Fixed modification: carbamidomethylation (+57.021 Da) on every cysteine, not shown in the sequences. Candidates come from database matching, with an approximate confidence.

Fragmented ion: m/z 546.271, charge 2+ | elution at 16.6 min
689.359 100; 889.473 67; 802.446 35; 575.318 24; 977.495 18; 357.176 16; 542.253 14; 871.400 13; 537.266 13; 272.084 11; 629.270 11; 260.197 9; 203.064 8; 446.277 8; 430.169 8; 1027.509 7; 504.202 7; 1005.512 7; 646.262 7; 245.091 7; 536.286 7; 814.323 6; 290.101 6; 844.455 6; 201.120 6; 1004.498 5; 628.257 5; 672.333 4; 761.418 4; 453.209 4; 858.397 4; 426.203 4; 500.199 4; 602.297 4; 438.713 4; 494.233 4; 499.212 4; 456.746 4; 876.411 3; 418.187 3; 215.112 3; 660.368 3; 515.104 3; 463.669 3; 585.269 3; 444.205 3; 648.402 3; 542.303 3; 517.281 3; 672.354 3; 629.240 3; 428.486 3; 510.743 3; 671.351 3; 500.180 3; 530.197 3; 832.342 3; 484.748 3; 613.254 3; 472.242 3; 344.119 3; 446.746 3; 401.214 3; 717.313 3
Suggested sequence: SDSLNEWIK
Confidence: 0.99
Formula: C48H74N12O17
Share of listed intensity explained: 64%
Bonds covered: 7 of 8
Taxon: Saccharomyces cerevisiae
Observed mass: 1090.527 Da
Marked peaks:
y2+ 260.197
y3+ 446.277
y4+ 575.318
y5+ 689.359
y6+ 802.446
y7+ 889.473
y8+ 1004.498
b2+ 203.064
b3+ 290.101
b6+ 646.262
b7+ 832.342
y5-H2O+ 671.351
y5-NH3+ 672.333
b3-H2O+ 272.084
b5-H2O+ 499.212
b5-NH3+ 500.199
b6-H2O+ 628.257
b6-NH3+ 629.240
b7-H2O+ 814.323
prec-H2O++ 537.266
int LNE 357.176
int NEW 430.169
int SLNE 444.205

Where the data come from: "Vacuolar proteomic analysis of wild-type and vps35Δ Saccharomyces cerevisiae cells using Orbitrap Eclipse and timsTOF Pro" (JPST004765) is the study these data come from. Sample origin: Saccharomyces cerevisiae. Conditions of this sample: strain: BY4741; material: isolated vacuoles; genotype: wild type; time: stationary phase. The digest was prepared with trypsin.